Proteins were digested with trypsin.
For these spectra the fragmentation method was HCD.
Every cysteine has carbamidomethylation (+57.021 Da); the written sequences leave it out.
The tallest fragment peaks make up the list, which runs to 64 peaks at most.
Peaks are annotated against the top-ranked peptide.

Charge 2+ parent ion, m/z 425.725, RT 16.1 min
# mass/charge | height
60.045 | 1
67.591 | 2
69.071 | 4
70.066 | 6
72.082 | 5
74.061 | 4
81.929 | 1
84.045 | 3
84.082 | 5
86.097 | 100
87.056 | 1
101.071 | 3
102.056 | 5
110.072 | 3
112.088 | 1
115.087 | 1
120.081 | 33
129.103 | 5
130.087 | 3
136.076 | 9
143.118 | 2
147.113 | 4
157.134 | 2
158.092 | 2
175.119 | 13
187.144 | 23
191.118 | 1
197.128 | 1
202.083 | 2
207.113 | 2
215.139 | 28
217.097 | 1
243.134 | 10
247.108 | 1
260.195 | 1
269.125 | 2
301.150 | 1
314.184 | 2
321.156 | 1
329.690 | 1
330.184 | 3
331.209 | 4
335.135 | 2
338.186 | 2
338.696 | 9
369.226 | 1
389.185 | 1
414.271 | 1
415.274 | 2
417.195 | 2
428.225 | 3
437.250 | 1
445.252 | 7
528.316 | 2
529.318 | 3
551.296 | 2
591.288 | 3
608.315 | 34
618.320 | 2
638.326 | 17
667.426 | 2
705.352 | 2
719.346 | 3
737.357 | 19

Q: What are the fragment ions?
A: 175.12 y(1), 331.21 y(3), 445.25 y(4), 608.32 y(5), 737.36 y(6), 243.13 b(2), 158.09 y(1)-NH3, 314.18 y(3)-NH3, 428.23 y(4)-NH3, 591.29 y(5)-NH3, 719.35 y(6)-H2O, 215.14 a(2), 335.14 int YNG, 72.08 Imm-V, 84.05 Imm-E-H2O, 86.10 Imm-L/I, 87.06 Imm-N, 102.06 Imm-E, 112.09 Imm-R-NH3, 136.08 Imm-Y

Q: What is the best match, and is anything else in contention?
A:
- IEYNGVR | high, 99%